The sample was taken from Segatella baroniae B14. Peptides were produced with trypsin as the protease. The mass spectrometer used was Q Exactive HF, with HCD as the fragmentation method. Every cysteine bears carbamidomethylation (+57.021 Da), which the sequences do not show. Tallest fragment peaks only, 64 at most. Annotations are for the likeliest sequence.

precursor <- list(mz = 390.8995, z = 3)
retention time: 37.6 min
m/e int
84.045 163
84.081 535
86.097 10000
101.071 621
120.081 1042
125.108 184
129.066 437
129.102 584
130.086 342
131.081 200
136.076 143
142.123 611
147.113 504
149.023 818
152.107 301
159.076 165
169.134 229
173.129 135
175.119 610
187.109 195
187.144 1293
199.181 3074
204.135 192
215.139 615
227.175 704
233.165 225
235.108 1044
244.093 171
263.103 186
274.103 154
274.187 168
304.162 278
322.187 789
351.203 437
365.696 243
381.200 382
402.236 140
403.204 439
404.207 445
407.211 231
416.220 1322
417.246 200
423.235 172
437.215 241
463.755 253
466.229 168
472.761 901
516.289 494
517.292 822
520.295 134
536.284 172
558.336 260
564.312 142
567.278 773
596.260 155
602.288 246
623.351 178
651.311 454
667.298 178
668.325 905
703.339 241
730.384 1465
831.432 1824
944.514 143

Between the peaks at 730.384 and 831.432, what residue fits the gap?
Measured gap 101.048 versus residue mass 101.048: a match to threonine (T).

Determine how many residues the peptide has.
11 residues.

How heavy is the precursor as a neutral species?
That works out to 1169.677 Da: (m/z − 1.00728) × 3.

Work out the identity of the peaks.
{"147.113": "y1 +K", "204.135": "y2 +G", "402.236": "y4 +PT", "558.336": "y5 +R", "730.384": "y7 +GD", "365.696": "y7 2+", "831.432": "y8 +T", "416.220": "y8 2+", "944.514": "y9 +L", "472.761": "y9 2+", "227.175": "b2 +II", "129.102": "y1-H2O", "130.086": "y1-NH3", "187.109": "y2-NH3", "407.211": "y8-H2O 2+", "463.755": "y9-H2O 2+", "520.295": "y10-H2O 2+", "199.181": "a2", "131.081": "internal TG-CO", "159.076": "internal TG", "187.144": "internal LT-CO", "215.139": "internal LT", "274.103": "internal TGD", "84.081": "imm K-NH3", "86.097": "imm L/I"}

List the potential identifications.
IILTGDRPTGK (prob. 0.99)

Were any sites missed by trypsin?
None were missed.

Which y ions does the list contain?
y1, y2, y4, y5, y7, y8 and y9.